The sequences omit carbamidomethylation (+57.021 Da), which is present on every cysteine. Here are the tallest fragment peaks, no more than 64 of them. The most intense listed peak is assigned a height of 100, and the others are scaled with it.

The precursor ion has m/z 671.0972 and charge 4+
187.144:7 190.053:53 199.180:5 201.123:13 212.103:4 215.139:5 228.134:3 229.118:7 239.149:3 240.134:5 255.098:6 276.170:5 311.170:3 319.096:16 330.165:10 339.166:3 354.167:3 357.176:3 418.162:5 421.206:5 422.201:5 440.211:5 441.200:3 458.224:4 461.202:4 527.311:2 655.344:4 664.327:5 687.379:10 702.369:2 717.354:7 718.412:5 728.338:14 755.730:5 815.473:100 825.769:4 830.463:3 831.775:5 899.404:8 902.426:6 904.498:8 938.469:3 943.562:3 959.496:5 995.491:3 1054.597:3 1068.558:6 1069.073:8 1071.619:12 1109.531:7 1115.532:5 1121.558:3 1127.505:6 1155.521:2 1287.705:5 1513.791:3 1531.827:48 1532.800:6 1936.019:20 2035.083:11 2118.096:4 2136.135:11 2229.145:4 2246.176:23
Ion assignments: 718.412 y7; 815.473 y8 +P; 943.562 y9 +K; 1071.619 y10 +Q; 1287.705 y12 +TD; 1531.827 y14 +PF; 830.463 y15^2 +K; 1936.019 y17 +EF; 2035.083 y18 +V; 2136.135 y19 +T; 1068.558 y19^2; 190.053 b1 +[+42.0106]-M[+15.9949]; 319.096 b2 +E; 418.162 b3 +V; 1054.597 y10-NH3; 527.311 y10-H2O^2; 1513.791 y14-H2O; 959.496 y17-H2O^2; 2118.096 y19-H2O; 2246.176 y20-H2O; 255.098 b2-CH4SO; 728.338 b6-H2O; 201.123 internal TV; 228.134 internal VQ; 229.118 internal EV; 276.170 internal FK; 330.165 internal TVE; 339.166 internal EVQ-H2O; 357.176 internal EVQ; 458.224 internal EVQT; 461.202 internal PFTD; 717.354 internal PFTDQK
Top hit: [+42.0106]-M[+15.9949]EVQTVEFKPFTDQKPGTSGLRK (confident)
Modified residues: acetylation on the N-terminus and oxidation on M1
Theoretical neutral mass: 2680.3531 Da
Error: +2.5 ppm
Matched intensity: 73%
From protein: Phosphoglucomutase (SMACR_04221, A0A8S8ZTC5)
Residues: 1-23
Organism: Sordaria macrospora
Stretches of unproven order: E7-F8, P10-F11, T12-D13, G17-K23

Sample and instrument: Sample source (organism): Sordaria macrospora. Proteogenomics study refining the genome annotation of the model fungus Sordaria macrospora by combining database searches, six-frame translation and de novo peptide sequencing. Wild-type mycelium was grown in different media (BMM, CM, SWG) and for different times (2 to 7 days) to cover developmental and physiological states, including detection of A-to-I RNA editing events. The sample: strain: R19027 (wild type); genotype: wild type; genome: PRJNA391581; material: mycelium; time: 7 days; medium: BMM liquid medium; method: trypsin digestion, pH 8. Proteins were cut into peptides with trypsin.